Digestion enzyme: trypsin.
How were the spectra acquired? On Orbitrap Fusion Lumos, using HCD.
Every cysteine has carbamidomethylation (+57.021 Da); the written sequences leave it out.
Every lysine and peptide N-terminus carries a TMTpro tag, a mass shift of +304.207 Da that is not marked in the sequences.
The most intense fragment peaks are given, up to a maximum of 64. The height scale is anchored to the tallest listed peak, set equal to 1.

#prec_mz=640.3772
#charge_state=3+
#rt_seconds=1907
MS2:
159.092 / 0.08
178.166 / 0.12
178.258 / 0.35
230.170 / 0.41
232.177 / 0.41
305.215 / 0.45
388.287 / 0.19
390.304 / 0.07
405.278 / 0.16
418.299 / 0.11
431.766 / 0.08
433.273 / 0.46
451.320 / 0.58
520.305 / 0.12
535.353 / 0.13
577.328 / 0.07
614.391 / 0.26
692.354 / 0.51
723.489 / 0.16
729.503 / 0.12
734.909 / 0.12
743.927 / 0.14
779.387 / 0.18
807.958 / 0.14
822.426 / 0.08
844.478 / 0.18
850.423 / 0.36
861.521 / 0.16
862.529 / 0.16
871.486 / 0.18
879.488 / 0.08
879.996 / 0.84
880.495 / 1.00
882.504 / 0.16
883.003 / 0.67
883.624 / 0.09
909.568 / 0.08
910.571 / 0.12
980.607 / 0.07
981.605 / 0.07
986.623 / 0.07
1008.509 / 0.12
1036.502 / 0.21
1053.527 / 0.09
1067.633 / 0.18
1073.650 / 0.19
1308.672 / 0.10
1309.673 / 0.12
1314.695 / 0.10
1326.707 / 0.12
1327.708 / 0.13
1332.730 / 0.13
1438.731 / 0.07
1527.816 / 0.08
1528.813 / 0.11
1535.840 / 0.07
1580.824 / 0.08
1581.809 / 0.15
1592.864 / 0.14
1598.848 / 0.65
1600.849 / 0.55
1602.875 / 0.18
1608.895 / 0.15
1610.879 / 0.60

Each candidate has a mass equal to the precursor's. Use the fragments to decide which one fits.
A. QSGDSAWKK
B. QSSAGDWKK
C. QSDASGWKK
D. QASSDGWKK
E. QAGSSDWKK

Answer: A (QSGDSAWKK).

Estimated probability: 99%
Peak identities:
451.320: y1
883.624: y2
535.353: y3(2+)
614.391: y5(2+)
743.927: y8(2+)
433.273: b1
520.305: b2
577.328: b3
692.354: b4
779.387: b5
850.423: b6
1036.502: b7
734.909: b8(2+)
405.278: a1
822.426: a6
1008.509: a7
159.092: imm. W
305.215: cleaved tag